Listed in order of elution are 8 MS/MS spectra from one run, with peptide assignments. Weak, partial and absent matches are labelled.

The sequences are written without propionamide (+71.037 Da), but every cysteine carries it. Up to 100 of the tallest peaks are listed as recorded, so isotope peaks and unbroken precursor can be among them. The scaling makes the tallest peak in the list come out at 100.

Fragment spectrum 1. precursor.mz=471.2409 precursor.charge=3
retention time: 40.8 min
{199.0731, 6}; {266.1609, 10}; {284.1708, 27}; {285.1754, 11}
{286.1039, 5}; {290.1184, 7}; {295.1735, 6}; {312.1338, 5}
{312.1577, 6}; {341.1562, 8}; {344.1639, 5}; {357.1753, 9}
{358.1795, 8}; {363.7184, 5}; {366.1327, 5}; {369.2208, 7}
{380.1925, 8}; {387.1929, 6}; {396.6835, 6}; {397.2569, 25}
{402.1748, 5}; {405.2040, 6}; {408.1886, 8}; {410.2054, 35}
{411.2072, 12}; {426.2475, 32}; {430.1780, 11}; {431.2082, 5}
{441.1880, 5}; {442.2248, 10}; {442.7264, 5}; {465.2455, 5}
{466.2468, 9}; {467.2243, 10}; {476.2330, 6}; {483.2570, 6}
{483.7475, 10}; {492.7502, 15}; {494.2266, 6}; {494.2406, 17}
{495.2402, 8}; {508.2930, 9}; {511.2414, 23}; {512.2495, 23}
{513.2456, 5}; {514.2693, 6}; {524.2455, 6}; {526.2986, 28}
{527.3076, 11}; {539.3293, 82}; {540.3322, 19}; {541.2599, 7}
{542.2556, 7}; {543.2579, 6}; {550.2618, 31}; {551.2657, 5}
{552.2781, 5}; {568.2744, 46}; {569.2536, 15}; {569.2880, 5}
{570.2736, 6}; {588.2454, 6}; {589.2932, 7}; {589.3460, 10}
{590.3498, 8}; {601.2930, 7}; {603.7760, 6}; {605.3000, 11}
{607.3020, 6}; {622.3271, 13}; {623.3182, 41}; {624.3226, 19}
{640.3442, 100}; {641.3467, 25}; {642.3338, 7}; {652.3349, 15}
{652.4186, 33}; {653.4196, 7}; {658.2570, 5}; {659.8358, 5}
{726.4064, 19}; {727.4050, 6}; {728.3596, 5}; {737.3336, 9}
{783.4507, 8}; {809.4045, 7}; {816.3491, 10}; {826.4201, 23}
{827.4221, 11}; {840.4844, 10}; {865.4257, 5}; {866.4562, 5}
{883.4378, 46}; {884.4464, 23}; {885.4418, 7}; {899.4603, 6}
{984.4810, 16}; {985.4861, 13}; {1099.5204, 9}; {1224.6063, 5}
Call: QALDTGWNELHK
Confidence: 99%
Competing matches: none
Mods: none
Elemental formula: C62H94N18O20
Protein: Spectrin beta chain, non-erythrocytic 1 (SPTBN1, Q01082)
Protein positions: 1145-1156
Observed mass: 1410.701 Da
Specificity: one end was not made by the enzyme
Peak assignments:
284.1708 y2
397.2569 y3
526.2986 y4
640.3442 y5
826.4201 y6
883.4378 y7
442.2248 y7^2+
984.4810 y8
492.7502 y8^2+
1099.5204 y9
550.2618 y9^2+
642.3338 y11^2+
266.1609 y2-H2O
508.2930 y4-H2O
622.3271 y5-H2O
623.3182 y5-NH3
312.1577 y5-NH3^2+
809.4045 y6-NH3
405.2040 y6-NH3^2+
865.4257 y7-H2O
483.7475 y8-H2O^2+
541.2599 y9-H2O^2+
295.1735 b3-H2O
410.2054 b4-H2O
511.2414 b5-H2O
568.2744 b6-H2O
569.2536 b6-NH3
357.1753 internal NEL
380.1925 internal ELH
543.2579 internal WNEL
285.1754 y2 M+1
411.2072 b4-H2O M+1
442.7264 y7^2+ M+1
624.3226 y5-NH3 M+1
641.3467 y5 M+1
827.4221 y6 M+1
884.4464 y7 M+1
885.4418 y7 M+2
985.4861 y8 M+1

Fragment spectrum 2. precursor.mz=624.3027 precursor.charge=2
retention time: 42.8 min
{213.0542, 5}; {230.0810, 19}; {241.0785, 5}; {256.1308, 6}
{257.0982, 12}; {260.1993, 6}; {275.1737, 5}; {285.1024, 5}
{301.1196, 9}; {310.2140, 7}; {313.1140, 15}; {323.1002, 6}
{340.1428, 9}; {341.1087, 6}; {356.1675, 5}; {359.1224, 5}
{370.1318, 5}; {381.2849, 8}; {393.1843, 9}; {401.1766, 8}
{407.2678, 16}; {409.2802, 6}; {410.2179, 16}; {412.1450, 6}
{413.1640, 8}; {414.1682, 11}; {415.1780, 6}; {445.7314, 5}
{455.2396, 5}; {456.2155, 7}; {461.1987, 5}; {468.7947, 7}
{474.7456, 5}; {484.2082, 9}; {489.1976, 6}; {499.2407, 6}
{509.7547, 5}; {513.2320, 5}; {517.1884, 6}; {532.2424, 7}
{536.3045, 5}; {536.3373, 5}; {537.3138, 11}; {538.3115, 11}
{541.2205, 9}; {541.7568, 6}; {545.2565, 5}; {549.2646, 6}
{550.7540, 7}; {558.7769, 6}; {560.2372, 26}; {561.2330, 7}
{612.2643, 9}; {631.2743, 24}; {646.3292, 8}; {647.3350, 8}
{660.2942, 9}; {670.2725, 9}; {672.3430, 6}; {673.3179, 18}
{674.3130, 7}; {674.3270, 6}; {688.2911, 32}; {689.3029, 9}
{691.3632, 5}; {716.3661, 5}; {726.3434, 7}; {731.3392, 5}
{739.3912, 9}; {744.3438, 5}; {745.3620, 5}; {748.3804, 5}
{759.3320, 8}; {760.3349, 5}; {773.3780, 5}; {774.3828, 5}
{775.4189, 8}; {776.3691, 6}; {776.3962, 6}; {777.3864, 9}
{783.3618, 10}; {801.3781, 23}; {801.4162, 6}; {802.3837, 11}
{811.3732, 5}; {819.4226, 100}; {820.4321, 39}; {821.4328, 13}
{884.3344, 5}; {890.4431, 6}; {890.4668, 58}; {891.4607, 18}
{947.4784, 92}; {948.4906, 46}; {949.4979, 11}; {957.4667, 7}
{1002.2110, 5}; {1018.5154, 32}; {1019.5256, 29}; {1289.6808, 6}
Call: DNAGAAT[-18.0106]EEFIK
Confidence: 55%
Competing matches: DNAGAATE[-18.0106]EFIK 30%; other 15%
The site of the modification is ambiguous.
Protein: Fructose-bisphosphate aldolase C (ALDOC, P09972)
Protein positions: 319-330
Observed mass: 1246.591 Da
Peak assignments, assuming the first:
260.1993 y2
407.2678 y3
536.3045 y4
748.3804 y6
819.4226 y7
410.2179 y7^2+
890.4668 y8
445.7314 y8^2+
947.4784 y9
1018.5154 y10
509.7547 y10^2+
230.0810 b2
301.1196 b3
801.4162 y7-H2O
213.0542 b2-NH3
341.1087 b4-NH3
412.1450 b5-NH3
413.1640 internal AT[-18.0106]EE
489.1976 internal T[-18.0106]EEF
820.4321 y7 M+1
821.4328 y7 M+2
1019.5256 y10 M+1

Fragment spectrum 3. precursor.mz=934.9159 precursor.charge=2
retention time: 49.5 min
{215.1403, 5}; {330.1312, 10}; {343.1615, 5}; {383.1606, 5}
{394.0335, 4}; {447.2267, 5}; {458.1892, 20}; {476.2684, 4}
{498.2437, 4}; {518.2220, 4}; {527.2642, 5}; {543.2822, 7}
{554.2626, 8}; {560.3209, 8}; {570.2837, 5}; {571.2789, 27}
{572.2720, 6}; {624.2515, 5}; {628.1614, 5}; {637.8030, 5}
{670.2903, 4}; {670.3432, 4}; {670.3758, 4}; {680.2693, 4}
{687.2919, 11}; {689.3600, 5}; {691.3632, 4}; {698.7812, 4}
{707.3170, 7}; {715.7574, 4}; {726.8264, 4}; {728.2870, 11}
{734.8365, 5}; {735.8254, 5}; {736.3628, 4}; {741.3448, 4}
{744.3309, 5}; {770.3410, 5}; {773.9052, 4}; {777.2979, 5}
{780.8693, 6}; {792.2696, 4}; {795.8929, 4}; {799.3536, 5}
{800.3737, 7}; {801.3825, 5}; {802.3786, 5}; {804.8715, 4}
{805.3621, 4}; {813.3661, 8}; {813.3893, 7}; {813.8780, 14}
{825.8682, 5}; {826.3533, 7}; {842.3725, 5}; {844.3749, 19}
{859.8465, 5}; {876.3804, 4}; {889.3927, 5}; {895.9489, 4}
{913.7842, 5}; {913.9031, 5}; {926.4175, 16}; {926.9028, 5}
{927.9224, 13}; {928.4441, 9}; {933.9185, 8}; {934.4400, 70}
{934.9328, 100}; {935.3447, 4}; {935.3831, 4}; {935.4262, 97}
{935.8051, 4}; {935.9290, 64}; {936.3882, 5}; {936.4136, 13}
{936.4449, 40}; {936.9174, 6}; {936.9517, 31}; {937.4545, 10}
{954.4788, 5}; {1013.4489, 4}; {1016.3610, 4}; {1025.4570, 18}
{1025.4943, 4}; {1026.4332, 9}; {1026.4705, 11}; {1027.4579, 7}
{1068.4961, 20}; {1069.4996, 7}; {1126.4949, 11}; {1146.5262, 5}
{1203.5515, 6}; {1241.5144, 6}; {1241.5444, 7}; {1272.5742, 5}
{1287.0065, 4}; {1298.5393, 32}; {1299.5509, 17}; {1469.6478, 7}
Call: AEEAGIGDTPSLEDEAAGH
Confidence: 80%
Competing matches: other 20%
Observed mass: 1867.817 Da
Peak assignments:
728.2870 y7
1025.4570 y10
1126.4949 y11
1241.5144 y12
1298.5393 y13
734.8365 y15^2+
770.3410 y16^2+
330.1312 b3
458.1892 b5
571.2789 b6
844.3749 b9
825.8682 y17-H2O^2+
383.1606 b4-H2O
826.3533 b9-H2O
543.2822 a6
926.4175 p-NH3^2+
343.1615 internal GIGD
1299.5509 y13 M+1

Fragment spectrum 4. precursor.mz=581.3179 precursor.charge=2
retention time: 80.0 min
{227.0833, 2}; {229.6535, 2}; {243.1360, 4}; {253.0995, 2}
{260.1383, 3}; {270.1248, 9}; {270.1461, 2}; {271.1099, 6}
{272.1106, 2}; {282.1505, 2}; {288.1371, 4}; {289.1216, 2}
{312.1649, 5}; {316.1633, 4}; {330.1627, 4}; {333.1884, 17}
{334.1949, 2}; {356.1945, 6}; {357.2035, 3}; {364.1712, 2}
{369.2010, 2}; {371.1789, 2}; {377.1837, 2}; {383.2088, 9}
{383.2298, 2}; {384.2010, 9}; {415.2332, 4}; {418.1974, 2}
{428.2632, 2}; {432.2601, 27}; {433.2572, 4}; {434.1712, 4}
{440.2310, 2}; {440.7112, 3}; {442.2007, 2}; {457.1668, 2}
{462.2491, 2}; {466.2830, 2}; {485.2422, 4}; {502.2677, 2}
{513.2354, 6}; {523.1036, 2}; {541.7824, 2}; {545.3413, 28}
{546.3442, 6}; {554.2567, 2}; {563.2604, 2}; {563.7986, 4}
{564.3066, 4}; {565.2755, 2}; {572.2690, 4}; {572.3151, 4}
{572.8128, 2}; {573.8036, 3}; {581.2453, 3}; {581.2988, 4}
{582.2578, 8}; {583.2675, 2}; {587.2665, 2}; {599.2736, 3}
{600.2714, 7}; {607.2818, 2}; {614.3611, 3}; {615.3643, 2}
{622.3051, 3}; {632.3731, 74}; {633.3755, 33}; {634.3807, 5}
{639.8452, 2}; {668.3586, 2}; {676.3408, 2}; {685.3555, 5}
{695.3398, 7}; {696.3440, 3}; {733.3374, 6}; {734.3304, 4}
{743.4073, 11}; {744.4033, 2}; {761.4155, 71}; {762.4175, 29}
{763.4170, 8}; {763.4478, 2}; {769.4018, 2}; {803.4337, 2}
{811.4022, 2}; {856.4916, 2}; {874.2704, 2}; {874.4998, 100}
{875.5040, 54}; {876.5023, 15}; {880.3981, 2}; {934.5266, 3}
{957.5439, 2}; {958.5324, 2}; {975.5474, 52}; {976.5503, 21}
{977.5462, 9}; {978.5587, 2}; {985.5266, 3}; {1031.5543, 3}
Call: WTLESLVTGR
Confidence: 99%
Competing matches: none
Mods: none
Elemental formula: C52H84N14O16
Protein: Aldehyde dehydrogenase family 16 member A1 (ALDH16A1, Q8IZ83)
Protein positions: 120-129
Observed mass: 1160.621 Da
Specificity: one end was not made by the enzyme
Peak assignments:
333.1884 y3
432.2601 y4
545.3413 y5
632.3731 y6
761.4155 y7
874.4998 y8
975.5474 y9
288.1371 b2
316.1633 y3-NH3
415.2332 y4-NH3
614.3611 y6-H2O
743.4073 y7-H2O
856.4916 y8-H2O
957.5439 y9-H2O
270.1248 b2-H2O
383.2088 b3-H2O
260.1383 a2
572.3151 p-H2O^2+
243.1360 internal LE
334.1949 y3 M+1
546.3442 y5 M+1
572.8128 p-H2O^2+ M+1
615.3643 y6-H2O M+1
633.3755 y6 M+1
634.3807 y6 M+2
762.4175 y7 M+1
763.4170 y7 M+2
875.5040 y8 M+1
876.5023 y8 M+2
976.5503 y9 M+1
977.5462 y9 M+2

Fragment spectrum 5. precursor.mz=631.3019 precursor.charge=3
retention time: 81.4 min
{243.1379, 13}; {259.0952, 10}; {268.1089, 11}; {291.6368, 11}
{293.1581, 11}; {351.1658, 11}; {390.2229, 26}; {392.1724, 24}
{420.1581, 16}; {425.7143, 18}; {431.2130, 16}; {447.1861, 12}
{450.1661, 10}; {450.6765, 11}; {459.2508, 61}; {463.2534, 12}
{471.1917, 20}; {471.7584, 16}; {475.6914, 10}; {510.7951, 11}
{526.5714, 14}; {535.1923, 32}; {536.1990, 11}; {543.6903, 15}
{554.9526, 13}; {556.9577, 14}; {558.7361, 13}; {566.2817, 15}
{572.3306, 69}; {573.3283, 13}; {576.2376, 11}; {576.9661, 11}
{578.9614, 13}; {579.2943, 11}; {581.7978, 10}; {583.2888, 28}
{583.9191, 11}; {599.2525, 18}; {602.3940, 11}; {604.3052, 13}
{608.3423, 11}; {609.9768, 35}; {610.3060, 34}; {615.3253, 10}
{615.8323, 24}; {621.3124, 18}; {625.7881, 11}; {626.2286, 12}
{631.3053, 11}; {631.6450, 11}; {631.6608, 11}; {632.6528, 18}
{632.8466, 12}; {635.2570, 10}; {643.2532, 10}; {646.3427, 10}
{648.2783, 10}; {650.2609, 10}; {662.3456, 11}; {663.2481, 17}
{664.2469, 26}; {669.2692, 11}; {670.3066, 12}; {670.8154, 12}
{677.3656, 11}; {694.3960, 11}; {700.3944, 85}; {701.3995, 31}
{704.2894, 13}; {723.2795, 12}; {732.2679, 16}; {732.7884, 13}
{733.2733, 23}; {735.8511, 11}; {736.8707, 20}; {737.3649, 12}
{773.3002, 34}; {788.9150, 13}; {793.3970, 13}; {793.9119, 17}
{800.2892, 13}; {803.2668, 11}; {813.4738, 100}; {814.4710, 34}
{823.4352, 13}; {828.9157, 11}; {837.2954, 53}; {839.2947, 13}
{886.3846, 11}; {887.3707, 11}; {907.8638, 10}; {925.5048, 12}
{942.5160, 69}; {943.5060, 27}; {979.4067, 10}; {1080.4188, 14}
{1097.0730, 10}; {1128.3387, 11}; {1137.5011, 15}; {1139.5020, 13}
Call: [+27.9949]-M[+15.9949]MLDQCLELQLFHR
Confidence: 70%
Competing matches: [+27.9949]-MM[+15.9949]LDQCLELQLFHR 20%; other 10%
The site of the modification is ambiguous.
Protein: Spectrin alpha chain, non-erythrocytic 1 (SPTAN1, Q13813)
Protein positions: 1439-1452
Observed mass: 1890.884 Da
Peak assignments, assuming the first:
459.2508 y3
572.3306 y4
700.3944 y5
813.4738 y6
942.5160 y7
471.7584 y7^2+
615.3253 y9^2+
736.8707 y11^2+
420.1581 b3
535.1923 b4
663.2481 b5
837.2954 b6
925.5048 y7-NH3
463.2534 y7-NH3^2+
471.1917 b4-CH4SO
599.2525 b5-CH4SO
773.3002 b6-CH4SO
886.3846 b7-CH4SO
392.1724 a3
635.2570 a5
631.3053 p^3+
536.1990 b4 M+1
631.6450 p^3+ M+1
701.3995 y5 M+1
814.4710 y6 M+1

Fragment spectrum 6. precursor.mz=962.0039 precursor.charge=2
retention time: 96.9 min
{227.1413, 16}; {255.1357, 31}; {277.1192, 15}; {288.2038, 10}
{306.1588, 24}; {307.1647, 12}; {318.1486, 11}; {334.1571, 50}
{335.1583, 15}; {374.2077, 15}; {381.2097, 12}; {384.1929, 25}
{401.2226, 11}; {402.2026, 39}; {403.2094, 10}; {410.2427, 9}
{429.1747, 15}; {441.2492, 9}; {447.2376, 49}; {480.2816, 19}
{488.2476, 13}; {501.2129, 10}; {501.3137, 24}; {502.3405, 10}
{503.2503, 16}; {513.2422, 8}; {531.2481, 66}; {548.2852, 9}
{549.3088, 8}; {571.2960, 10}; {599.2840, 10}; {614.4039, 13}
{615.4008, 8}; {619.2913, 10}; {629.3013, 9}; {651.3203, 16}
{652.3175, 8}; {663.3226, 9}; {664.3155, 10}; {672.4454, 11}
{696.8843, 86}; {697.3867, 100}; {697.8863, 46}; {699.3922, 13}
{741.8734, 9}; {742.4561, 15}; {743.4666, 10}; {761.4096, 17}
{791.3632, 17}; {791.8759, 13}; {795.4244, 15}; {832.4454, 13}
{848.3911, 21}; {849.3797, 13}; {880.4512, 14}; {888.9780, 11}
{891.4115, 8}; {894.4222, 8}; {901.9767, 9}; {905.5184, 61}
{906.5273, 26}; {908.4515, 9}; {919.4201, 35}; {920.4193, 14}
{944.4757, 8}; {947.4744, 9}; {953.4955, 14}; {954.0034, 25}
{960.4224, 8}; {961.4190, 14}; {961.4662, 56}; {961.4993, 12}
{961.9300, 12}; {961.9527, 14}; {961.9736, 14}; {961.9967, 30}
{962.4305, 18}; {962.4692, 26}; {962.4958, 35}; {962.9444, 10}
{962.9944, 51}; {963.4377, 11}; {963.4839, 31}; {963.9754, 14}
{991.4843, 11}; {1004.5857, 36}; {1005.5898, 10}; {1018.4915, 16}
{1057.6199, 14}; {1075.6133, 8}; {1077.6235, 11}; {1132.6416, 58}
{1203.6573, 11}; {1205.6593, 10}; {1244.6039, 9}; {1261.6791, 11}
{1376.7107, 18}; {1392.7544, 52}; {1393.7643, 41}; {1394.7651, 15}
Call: FWITN[+0.9840]GPDADVLIVYAK
Confidence: 45%
Competing matches: other 55%
Observed mass: 1921.993 Da
Peak assignments:
381.2097 y3
480.2816 y4
1203.6573 y11
795.4244 y15^2+
334.1571 b2
447.2376 b3
548.2852 b4
663.3226 b5
306.1588 a2
953.4955 p-NH3^2+
961.9967 p^2+
307.1647 a2 M+1
335.1583 b2 M+1
954.0034 p-NH3^2+ M+1
962.4958 p^2+ M+1
962.9944 p^2+ M+2

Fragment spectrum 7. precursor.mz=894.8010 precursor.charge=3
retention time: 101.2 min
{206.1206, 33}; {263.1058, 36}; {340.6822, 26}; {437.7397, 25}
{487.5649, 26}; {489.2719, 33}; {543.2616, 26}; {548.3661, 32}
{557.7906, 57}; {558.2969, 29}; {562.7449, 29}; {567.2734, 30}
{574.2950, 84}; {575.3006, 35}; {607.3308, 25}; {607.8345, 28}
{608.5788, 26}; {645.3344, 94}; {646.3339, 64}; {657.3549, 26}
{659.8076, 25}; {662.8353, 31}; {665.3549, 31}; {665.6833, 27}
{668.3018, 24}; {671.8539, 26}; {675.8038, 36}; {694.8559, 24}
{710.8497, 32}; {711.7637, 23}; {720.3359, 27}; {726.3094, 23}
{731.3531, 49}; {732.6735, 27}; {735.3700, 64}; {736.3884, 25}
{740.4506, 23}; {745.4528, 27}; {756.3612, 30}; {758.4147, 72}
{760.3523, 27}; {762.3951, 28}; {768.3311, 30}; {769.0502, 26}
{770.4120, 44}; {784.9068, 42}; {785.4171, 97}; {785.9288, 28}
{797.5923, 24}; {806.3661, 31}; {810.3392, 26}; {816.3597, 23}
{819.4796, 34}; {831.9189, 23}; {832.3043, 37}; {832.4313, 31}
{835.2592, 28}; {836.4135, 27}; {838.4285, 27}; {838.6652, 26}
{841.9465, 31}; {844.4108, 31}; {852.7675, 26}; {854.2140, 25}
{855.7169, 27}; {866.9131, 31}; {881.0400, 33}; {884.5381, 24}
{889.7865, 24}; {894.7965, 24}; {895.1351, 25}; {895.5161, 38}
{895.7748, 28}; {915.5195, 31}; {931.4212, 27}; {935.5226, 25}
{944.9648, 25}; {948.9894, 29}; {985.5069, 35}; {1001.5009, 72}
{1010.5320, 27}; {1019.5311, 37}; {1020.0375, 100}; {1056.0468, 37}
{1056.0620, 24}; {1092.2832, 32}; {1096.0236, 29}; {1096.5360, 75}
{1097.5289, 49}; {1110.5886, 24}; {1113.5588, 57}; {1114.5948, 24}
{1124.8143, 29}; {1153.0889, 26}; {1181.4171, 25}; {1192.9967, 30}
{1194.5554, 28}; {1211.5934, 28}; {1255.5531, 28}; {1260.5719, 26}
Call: SHIGLVYSQQINEVLDQLANLN[+0.9840]GR
Confidence: 60%
Competing matches: SHIGLVYSQQINEVLDQLAN[+0.9840]LNGR 25%
The site of the modification is ambiguous.
Protein: MAP kinase-activating death domain protein (MADD, Q8WXG6)
Protein positions: 1403-1426
Observed mass: 2681.381 Da
Peak assignments, assuming the first:
574.2950 y5
645.3344 y6
758.4147 y7
1001.5009 y9
1114.5948 y10
557.7906 y10^2+
607.3308 y11^2+
671.8539 y12^2+
785.4171 y14^2+
770.4120 b7
985.5069 b9
1113.5588 b10
735.3700 b13^2+
784.9068 b14^2+
1019.5311 b18^2+
662.8353 y12-H2O^2+
1096.5360 b10-NH3
832.4313 b15-H2O^2+
1010.5320 b18-H2O^2+
894.7965 p^3+
558.2969 y10^2+ M+1
575.3006 y5 M+1
607.8345 y11^2+ M+1
646.3339 y6 M+1
895.1351 p^3+ M+1

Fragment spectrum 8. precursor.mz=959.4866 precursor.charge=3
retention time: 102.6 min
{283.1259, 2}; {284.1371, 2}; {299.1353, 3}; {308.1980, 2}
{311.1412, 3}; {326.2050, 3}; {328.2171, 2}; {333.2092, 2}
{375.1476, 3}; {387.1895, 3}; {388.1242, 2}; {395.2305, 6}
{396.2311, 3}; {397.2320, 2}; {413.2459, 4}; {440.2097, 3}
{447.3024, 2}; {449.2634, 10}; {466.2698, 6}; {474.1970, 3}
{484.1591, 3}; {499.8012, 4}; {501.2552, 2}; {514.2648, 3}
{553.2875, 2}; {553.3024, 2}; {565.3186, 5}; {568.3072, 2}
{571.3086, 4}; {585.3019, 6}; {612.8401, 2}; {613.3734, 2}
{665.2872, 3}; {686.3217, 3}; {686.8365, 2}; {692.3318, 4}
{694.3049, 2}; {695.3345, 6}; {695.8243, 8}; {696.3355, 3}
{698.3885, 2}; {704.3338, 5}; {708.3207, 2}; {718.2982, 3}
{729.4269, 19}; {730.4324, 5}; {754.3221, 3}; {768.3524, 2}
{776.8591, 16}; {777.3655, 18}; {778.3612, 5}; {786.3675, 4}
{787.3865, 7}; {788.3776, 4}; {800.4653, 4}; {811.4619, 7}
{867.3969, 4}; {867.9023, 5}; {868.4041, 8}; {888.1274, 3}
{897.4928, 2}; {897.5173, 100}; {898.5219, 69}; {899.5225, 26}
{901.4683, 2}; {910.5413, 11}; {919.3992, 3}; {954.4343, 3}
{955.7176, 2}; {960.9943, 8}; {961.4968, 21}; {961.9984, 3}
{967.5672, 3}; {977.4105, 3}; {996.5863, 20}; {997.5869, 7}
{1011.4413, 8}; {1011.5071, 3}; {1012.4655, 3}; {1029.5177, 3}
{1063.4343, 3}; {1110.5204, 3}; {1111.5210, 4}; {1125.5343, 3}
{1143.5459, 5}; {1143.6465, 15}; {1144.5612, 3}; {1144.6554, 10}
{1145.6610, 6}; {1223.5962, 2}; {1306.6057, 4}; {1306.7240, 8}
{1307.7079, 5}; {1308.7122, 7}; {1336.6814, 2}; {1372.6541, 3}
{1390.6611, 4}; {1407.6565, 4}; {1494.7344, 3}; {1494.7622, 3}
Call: [+26.0157]-IVSSASTDLQDYTYYFVPAPWLSVK
Confidence: 85%
Competing matches: other 15%
Mods: an acetaldehyde adduct on the N-terminus
Protein: AP-2 complex subunit alpha-1 (AP2A1, O95782)
Protein positions: 236-260
Observed mass: 2875.438 Da
Peak assignments:
333.2092 y3
729.4269 y6
800.4653 y7
897.5173 y8
449.2634 y8^2+
996.5863 y9
1143.6465 y10
1306.7240 y11
326.2050 b3
413.2459 b4
571.3086 b6
787.3865 b8
1143.5459 b11
1306.6057 b12
1407.6565 b13
1223.5962 y21-H2O^2+
308.1980 b3-H2O
395.2305 b4-H2O
466.2698 b5-H2O
553.3024 b6-H2O
1011.5071 b10-NH3
1125.5343 b11-H2O
1390.6611 b13-NH3
284.1371 internal PW
375.1476 internal ASTD
396.2311 b4-H2O M+1
730.4324 y6 M+1
898.5219 y8 M+1
899.5225 y8 M+2
997.5869 y9 M+1
1144.6554 y10 M+1
1145.6610 y10 M+2

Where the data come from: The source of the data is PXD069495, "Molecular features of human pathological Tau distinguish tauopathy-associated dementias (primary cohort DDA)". Species: Homo sapiens. Recorded for this sample: material: cerebral cortex; clinical group: chronic traumatic encephalopathy; extract: sarkosyl-insoluble fraction. Enzyme: trypsin. Data acquired on timsTOF Pro.